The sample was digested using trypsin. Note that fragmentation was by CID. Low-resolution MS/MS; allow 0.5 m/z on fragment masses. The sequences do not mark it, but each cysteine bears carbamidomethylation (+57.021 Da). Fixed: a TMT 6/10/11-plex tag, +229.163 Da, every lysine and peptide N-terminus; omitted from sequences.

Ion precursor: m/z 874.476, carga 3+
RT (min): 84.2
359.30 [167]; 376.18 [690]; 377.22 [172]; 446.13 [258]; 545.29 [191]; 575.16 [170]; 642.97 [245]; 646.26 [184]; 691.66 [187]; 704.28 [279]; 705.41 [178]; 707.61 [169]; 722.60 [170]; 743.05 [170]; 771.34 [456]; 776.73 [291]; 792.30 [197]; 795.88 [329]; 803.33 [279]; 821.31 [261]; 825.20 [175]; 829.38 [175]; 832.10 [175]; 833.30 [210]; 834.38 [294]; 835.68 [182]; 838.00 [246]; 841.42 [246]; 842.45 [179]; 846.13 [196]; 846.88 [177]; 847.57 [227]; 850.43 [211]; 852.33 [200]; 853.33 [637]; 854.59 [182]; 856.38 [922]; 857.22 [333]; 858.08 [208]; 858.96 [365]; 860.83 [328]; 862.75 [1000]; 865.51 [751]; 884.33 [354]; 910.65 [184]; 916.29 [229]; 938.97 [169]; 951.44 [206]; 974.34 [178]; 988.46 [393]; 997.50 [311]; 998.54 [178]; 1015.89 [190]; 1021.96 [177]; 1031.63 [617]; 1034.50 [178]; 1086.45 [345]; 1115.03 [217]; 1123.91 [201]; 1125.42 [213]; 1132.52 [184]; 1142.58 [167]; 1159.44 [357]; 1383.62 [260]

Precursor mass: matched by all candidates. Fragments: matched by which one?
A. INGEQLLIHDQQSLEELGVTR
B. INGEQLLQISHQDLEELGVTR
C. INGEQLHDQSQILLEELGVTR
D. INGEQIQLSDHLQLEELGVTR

Option B.

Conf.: very high, 99%
Peak labels: [(545.29, "y5"), (803.33, "y7"), (916.29, "y8"), (1031.63, "y9"), (1159.44, "y10"), (1383.62, "y12"), (771.34, "b5"), (884.33, "b6"), (997.50, "b7"), (1125.42, "b8"), (795.88, "b12^2"), (853.33, "b13^2"), (974.34, "b15^2"), (1123.91, "b18^2"), (1086.45, "b17-H2O^2"), (1115.03, "b18-H2O^2"), (998.54, "b7 iso1")]